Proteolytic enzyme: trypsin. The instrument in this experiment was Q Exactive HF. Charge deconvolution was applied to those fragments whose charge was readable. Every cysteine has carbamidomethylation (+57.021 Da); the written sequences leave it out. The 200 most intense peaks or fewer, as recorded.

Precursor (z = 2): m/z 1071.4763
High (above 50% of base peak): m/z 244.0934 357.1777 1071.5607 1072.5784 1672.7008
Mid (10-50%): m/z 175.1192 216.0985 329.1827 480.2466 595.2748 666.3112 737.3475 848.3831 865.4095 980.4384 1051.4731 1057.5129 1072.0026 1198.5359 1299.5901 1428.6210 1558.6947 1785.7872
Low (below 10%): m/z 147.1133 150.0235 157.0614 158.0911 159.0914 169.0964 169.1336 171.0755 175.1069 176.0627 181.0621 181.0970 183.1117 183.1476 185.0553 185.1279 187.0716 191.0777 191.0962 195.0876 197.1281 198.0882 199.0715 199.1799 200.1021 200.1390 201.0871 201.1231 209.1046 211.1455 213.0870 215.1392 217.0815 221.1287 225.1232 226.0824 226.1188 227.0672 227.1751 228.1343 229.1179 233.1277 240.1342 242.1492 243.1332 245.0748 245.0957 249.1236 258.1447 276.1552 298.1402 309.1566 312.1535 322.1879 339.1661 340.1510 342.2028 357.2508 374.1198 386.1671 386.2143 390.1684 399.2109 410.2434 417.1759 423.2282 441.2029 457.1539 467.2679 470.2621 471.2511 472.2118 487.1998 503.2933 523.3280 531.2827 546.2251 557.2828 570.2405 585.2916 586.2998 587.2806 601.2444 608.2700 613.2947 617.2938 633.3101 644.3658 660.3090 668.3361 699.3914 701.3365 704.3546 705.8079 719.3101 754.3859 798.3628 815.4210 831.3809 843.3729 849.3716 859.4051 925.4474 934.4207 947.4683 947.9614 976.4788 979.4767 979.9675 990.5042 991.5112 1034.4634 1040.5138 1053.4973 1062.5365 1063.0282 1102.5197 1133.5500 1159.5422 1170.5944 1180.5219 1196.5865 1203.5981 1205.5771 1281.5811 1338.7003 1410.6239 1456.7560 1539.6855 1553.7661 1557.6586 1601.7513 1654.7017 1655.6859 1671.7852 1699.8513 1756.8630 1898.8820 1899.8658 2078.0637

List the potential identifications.
1. NELIDEETFADQAADGFEK, 99%

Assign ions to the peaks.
{"147.1133": "y1", "276.1552": "y2", "423.2282": "y3", "480.2466": "y4", "595.2748": "y5", "666.3112": "y6", "737.3475": "y7", "865.4095": "y8", "980.4384": "y9", "1051.4731": "y10", "1198.5359": "y11", "1299.5901": "y12", "1428.6210": "y13", "1672.7008": "y15", "1785.7872": "y16", "1898.8820": "y17", "244.0934": "b2", "357.1777": "b3", "470.2621": "b4", "585.2916": "b5", "843.3729": "b7", "258.1447": "y2-H2O", "848.3831": "y8-NH3", "1180.5219": "y11-H2O", "1281.5811": "y12-H2O", "1410.6239": "y13-H2O", "705.8079": "y13-H2O++", "1654.7017": "y15-H2O", "1655.6859": "y15-NH3", "226.0824": "b2-H2O", "227.0672": "b2-NH3", "339.1661": "b3-H2O", "340.1510": "b3-NH3", "216.0985": "a2", "329.1827": "a3", "187.0716": "AD internal", "199.1799": "LI-CO internal", "200.1021": "QA internal", "201.1231": "ID-CO internal", "215.1392": "EL-CO internal", "221.1287": "TF-CO internal", "225.1232": "EL-H2O internal", "227.1751": "LI internal", "229.1179": "ID internal", "243.1332": "EL internal", "249.1236": "TF internal", "342.2028": "LID internal", "374.1198": "DEE internal", "386.1671": "ADQA internal", "245.0957": "b2 isotope"}

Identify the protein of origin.
ATP-dependent DNA helicase (uvrD3, A0ABY3YZV3), residues 221 to 239.

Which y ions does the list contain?
y1, y2, y3, y4, y5, y6, y7, y8, y9, y10, y11, y12, y13, y15, y16 and y17.